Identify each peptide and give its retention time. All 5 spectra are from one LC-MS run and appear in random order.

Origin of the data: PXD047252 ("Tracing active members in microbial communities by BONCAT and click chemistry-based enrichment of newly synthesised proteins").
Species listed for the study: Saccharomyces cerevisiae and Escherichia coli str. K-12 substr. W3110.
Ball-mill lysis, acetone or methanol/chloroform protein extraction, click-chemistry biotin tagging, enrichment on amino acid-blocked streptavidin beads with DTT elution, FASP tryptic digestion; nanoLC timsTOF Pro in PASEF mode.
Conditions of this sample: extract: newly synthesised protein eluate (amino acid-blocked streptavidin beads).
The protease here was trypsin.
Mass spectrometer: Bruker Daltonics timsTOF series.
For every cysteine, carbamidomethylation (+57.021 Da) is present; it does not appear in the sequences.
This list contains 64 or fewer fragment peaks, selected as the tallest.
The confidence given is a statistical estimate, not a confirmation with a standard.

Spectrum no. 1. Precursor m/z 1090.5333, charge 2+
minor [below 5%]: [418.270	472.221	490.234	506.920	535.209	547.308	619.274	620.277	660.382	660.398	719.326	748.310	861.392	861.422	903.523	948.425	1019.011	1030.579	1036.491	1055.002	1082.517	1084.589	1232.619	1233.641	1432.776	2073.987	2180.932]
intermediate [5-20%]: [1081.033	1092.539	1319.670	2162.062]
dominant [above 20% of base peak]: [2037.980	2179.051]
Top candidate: AAPSYEELSN[Deamidated]SQELLETGIK, 0.95
Assigned peaks: 2037.980: y18, 1319.670: y12, 861.392: b8, 1232.619: y11, 660.398: y6, 547.308: y5, 418.270: y4, 748.310: b7, 719.326: int(PSYEEL), 1055.002: y19 2+, 472.221: b5-H2O, 1030.579: y9, 948.425: b9, 619.274: b6, 490.234: b5, 1432.776: y13
RT: 38.5 min

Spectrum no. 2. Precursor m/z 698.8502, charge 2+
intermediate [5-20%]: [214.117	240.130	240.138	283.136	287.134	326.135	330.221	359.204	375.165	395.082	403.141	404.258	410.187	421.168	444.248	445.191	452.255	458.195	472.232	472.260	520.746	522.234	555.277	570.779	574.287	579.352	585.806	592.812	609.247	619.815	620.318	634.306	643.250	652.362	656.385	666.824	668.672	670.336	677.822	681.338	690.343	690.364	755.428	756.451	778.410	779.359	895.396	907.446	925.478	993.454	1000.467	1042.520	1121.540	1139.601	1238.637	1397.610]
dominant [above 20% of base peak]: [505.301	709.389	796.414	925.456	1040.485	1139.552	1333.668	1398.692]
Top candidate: GTVVDESGFTKEK, 0.99
Assigned peaks: 1040.485: y9, 1139.552: y10, 709.389: y6, 796.414: y7, 925.456: y8, 505.301: y4, 778.410: y7-H2O, 1121.540: b11, 993.454: b10, 619.815: y11 2+, 652.362: y5, 421.168: int(ESGF), 1238.637: y11, 472.232: b5, 690.343: prec-NH3 2+, 907.446: y8-H2O, 240.138: b3-H2O, 670.336: y12 2+, 520.746: y9 2+
RT: 21.1 min

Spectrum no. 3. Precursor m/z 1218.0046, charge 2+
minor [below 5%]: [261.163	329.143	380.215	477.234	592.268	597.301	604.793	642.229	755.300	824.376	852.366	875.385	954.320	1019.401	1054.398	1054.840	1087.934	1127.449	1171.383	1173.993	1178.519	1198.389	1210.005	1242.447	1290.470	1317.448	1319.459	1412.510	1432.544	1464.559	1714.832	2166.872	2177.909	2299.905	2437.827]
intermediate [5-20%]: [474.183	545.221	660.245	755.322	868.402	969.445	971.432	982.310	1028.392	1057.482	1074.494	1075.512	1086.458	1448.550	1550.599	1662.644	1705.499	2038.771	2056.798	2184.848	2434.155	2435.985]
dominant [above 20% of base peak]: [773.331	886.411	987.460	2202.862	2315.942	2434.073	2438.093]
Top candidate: TDADAADLITSDCDPYDSEFIT, 0.99
Assigned peaks: 886.411: b9, 2315.942: b21, 2202.862: b20, 773.331: b8, 987.460: b10, 971.432: y8, 545.221: b6, 660.245: b7, 868.402: b9-H2O, 1086.458: y9, 969.445: b10-H2O, 1074.494: b11, 1448.550: y12, 2184.848: b20-H2O, 474.183: b5, 755.322: b8-H2O, 477.234: int(SEFI), 1464.559: b14, 380.215: y3, 642.229: b7-H2O, 329.143: int(ADAA)
RT: 51.1 min

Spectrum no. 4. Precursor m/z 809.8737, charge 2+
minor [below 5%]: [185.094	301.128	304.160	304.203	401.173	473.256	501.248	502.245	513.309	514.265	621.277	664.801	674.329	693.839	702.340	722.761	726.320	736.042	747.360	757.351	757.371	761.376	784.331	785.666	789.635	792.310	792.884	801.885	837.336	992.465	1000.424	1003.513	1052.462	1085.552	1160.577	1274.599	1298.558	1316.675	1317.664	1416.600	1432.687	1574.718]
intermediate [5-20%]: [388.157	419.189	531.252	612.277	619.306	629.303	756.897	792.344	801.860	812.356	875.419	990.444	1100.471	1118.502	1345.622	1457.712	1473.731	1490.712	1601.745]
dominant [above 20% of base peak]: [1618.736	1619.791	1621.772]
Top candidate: WSNLQDQQSIDER, 0.99
Assigned peaks: 1618.736: prec, 990.444: y8, 619.306: y5, 1118.502: y9, 875.419: y7, 629.303: b5, 419.189: y3, 612.277: b5-NH3, 1345.622: y11, 388.157: b3, 501.248: b4, 747.360: y6, 304.160: y2, 664.801: y11-NH3 2+, 1432.687: y12, 726.320: b6-H2O, 1298.558: b11-NH3, 401.173: y3-H2O, 514.265: y4-H2O
RT: 23.1 min

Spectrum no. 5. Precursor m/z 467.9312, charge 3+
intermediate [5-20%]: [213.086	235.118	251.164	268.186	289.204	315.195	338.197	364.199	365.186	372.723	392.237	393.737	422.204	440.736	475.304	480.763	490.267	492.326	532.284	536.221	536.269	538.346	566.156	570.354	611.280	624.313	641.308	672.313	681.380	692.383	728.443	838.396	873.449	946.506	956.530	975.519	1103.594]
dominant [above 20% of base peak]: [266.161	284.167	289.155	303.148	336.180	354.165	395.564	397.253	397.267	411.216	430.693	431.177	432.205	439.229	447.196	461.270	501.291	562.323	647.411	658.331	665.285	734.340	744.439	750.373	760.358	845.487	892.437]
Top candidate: KVAEETPHLIHK, 0.99
Assigned peaks: 744.439: y6, 284.167: y2, 892.437: b8, 658.331: b6, 845.487: y7, 397.253: y3, 411.216: b4-NH3, 492.326: y4-H2O, 956.530: y8-H2O, 641.308: b6-NH3, 372.723: y6 2+
RT: 16.4 min